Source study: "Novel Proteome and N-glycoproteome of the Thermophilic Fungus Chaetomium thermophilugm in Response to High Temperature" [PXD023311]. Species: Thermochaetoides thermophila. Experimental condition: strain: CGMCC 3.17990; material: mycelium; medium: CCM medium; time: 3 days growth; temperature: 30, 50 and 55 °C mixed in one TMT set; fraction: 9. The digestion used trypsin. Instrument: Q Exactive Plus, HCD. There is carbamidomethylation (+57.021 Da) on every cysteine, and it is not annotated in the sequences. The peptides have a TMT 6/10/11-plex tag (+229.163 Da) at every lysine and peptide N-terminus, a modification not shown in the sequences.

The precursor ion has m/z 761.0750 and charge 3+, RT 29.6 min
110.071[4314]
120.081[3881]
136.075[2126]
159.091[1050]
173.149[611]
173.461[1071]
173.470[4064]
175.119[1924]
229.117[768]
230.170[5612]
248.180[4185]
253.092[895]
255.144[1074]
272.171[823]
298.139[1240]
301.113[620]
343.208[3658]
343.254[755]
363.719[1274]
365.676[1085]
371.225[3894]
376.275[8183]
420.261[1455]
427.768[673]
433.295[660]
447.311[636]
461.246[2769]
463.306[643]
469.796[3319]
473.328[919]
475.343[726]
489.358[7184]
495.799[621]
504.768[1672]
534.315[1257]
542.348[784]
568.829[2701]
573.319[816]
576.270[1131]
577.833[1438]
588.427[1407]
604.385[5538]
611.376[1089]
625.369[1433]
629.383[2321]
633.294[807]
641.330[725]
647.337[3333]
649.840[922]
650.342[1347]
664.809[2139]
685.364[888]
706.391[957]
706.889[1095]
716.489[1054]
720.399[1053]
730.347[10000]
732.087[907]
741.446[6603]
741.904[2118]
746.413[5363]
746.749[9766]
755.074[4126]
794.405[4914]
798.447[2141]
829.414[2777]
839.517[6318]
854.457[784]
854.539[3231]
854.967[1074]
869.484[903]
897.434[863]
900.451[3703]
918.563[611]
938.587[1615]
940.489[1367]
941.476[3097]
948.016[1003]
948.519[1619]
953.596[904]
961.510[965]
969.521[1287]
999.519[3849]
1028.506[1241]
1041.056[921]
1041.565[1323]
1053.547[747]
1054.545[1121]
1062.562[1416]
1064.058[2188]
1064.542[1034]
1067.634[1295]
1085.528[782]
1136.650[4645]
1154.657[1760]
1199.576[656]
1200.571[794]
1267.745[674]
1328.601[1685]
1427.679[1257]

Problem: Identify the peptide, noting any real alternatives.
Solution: NTMAFFSGNEVIHDLK
Est. probability: 0.99
Not ruled out: nothing close

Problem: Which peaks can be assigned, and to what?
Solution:
376.275  y1
489.358  y2
604.385  y3
741.446  y4
371.225  y4++
427.768  y5++
953.596  y6
647.337  b4
794.405  b5
941.476  b6
1028.506  b7
1085.528  b8
1199.576  b9
1328.601  b10
1427.679  b11
755.074  precursor-H2O+++
301.113  internal GNE
110.071  imm H
120.081  imm F
230.170  cleaved tag
1200.571  b9 13C

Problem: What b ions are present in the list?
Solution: b4, b5, b6, b7, b8, b9, b10 and b11.

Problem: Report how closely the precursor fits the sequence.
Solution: The m/z should be 761.0732 in theory, so the error is +2.3 ppm.

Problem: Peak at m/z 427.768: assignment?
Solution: m/z 427.768 is identified as y5++, representing the last 5 residues (IHDLK), charge 2+.